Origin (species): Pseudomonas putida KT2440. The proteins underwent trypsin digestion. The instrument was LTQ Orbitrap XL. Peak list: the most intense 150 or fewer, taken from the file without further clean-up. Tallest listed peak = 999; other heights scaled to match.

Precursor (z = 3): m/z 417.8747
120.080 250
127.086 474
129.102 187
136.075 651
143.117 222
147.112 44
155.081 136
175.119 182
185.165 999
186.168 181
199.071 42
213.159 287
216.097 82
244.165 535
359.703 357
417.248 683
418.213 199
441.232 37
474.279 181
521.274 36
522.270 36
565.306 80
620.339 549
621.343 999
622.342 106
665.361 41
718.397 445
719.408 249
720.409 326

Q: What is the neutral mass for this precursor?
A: 1250.602 Da; that is (m/z − 1.00728) times 3.

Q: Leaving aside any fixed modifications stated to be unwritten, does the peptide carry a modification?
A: The answer is no.

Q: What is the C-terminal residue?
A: The residue is lysine (K).

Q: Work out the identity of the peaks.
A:
147.112	y1 +K
474.279	y4 +NGR
621.343	y5 +F
718.397	y6 +P
359.703	y6^2
441.232	y7^2 +Y
155.081	b2 +GP
129.102	y1-H2O
127.086	a2
120.080	imm F
136.075	imm Y
622.342	y5+i

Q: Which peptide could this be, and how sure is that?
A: {"GPDTYPFNGRK": 0.99}

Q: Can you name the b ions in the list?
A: b2.

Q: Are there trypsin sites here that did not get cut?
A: It contains 1, located after R10.

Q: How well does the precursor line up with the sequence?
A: The calculated m/z comes out at 417.8754, for an error of -1.7 ppm.